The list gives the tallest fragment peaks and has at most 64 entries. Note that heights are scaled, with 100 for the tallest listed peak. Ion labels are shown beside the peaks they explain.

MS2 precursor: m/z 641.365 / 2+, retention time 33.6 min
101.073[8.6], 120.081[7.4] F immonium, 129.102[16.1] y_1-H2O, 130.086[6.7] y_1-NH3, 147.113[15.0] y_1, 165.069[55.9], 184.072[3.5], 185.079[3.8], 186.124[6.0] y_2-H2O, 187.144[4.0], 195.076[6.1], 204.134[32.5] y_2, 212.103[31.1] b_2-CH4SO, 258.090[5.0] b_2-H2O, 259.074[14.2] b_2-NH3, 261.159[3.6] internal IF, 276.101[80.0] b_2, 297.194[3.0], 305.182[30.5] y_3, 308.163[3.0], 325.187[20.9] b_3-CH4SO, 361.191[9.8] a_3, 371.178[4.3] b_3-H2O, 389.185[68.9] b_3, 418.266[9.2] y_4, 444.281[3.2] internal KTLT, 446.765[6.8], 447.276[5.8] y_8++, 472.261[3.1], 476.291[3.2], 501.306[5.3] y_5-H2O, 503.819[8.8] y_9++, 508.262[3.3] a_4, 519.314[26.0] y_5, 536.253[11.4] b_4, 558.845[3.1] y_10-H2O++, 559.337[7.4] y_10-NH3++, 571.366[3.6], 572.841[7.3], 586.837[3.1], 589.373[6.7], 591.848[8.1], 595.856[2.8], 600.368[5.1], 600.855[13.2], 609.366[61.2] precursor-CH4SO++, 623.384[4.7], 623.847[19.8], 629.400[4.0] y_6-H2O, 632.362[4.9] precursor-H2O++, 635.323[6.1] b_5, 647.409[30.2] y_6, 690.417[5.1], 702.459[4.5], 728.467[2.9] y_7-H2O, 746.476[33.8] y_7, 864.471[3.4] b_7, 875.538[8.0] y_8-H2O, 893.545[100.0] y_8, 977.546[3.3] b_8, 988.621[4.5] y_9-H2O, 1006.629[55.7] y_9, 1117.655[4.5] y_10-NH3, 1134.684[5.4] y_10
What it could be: {"M[Oxidation]QIFVKTLTGK": "almost certain"}
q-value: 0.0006
Precursor neutral mass: 1280.715 Da

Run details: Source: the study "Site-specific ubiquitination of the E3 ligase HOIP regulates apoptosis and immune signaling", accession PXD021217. This one is from Homo sapiens. Conditions of this sample: strain: HEK293T; material: cells; extract: GST-linear TUBE pulldown, in-gel tryptic digest. Digestion of the proteins employed trypsin. Which instrument and fragmentation? Q Exactive and HCD.